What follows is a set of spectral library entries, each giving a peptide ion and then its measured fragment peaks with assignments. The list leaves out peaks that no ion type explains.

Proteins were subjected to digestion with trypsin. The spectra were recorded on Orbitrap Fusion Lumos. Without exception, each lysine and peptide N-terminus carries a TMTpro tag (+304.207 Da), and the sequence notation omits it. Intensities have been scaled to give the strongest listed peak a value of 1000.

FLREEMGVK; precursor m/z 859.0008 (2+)
305.214 ... 148 "whole tag"
451.321 ... 369 "y1+"
452.282 ... 123 "b1+"
607.409 ... 114 "y3+"
721.467 ... 82 "b3+"
738.449 ... 172 "y4+"
849.991 ... 138 "precursor-H2O++"
850.489 ... 1000 "precursor-NH3++"
951.557 ... 99 "a5+"
962.526 ... 60 "b5-NH3+"
979.554 ... 238 "b5+"
996.543 ... 57 "y6+"
1093.564 ... 49 "b6-NH3+"
1110.601 ... 83 "b6+"
1238.686 ... 271 "a8+"
1249.656 ... 73 "b8-NH3+"
1266.687 ... 241 "b8+"
Reliability: 0.99

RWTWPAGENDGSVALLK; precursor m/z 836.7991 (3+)
305.215 ... 103 "whole tag"
355.161 ... 54 "int. PAGE"
451.320 ... 945 "y1+"
461.314 ... 71 "b1+"
467.764 ... 67 "b4++"
516.290 ... 81 "b5++"
551.809 ... 82 "b6++"
564.403 ... 895 "y2+"
580.320 ... 68 "b7++"
584.229 ... 63 "int. PAGEND"
644.841 ... 161 "b8++"
677.487 ... 548 "y3+"
701.862 ... 70 "b9++"
731.412 ... 55 "b3-NH3+"
748.441 ... 66 "b3+"
748.523 ... 695 "y4+"
759.374 ... 652 "b10++"
787.882 ... 308 "b11++"
822.396 ... 335 "b12-H2O++"
831.399 ... 1000 "b12++"
871.930 ... 190 "b13-H2O++"
880.935 ... 553 "b13++"
906.530 ... 130 "a4+"
907.946 ... 66 "b14-NH3++"
916.452 ... 625 "b14++"
934.520 ... 188 "b4+"
934.625 ... 71 "y6+"
972.998 ... 150 "b15++"
991.645 ... 192 "y7+"
1029.541 ... 108 "b16++"
1102.605 ... 93 "b6+"
1288.678 ... 93 "b8+"
1661.795 ... 52 "b12+"
1916.995 ... 37 "a15+"
1944.993 ... 37 "b15+"
Reliability: 0.99

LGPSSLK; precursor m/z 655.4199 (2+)
305.214 ... 260 "whole tag"
390.304 ... 323 "a1+"
418.298 ... 816 "b1+"
451.320 ... 480 "y1+"
475.320 ... 357 "b2+"
564.404 ... 169 "y2+"
631.409 ... 45 "a4+"
646.415 ... 88 "precursor-H2O++"
651.437 ... 215 "y3+"
659.405 ... 126 "b4+"
718.446 ... 45 "a5+"
728.427 ... 50 "b5-H2O+"
738.469 ... 61 "y4+"
746.436 ... 193 "b5+"
831.525 ... 65 "a6+"
835.520 ... 358 "y5+"
841.509 ... 43 "b6-H2O+"
859.521 ... 213 "b6+"
892.541 ... 1000 "y6+"
Reliability: 0.99

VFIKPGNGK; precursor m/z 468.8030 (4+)
269.124 ... 166 "int. PGN"
305.215 ... 939 "whole tag"
380.222 ... 297 "y5-NH3++"
388.734 ... 214 "y5++"
404.282 ... 613 "b1+"
451.320 ... 1000 "y1+"
508.342 ... 369 "y2+"
548.875 ... 515 "b4++"
551.352 ... 865 "b2+"
622.384 ... 178 "y3+"
679.409 ... 373 "y4+"
759.434 ... 82 "y5-NH3+"
776.465 ... 109 "y5+"
Reliability: 0.99